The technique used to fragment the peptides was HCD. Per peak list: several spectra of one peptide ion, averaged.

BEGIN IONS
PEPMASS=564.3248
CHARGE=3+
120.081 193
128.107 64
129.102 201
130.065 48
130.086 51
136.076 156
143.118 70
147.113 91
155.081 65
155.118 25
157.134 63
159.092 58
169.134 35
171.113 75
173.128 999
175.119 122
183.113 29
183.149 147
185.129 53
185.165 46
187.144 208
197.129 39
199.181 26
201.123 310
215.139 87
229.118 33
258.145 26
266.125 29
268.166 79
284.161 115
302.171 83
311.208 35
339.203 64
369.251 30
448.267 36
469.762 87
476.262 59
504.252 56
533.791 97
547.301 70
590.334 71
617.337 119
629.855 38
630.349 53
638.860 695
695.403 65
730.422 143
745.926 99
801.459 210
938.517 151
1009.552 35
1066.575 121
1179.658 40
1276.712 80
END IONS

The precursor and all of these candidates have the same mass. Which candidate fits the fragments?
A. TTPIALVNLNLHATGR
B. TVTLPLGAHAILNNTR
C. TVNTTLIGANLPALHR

Candidate B: TVTLPLGAHAILNNTR.

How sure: 0.99
Labelled peaks: 175.119 y1, 504.252 y4, 617.337 y5, 730.422 y6, 801.459 y7, 938.517 y8, 469.762 y8 2+, 1009.552 y9, 1066.575 y10, 533.791 y10 2+, 1179.658 y11, 590.334 y11 2+, 1276.712 y12, 638.860 y12 2+, 695.403 y13 2+, 745.926 y14 2+, 201.123 b2, 302.171 b3, 629.855 y12-H2O 2+, 630.349 y12-NH3 2+, 183.113 b2-H2O, 284.161 b3-H2O, 173.128 a2, 143.118 int LG-CO, 157.134 int AI-CO, 171.113 int LG, 185.129 int AI, 187.144 int TL-CO, 197.129 int TL-H2O, 215.139 int TL, 266.125 int GAH, 268.166 int PLG, 339.203 int PLGA, 476.262 int PLGAH, 547.301 int PLGAHA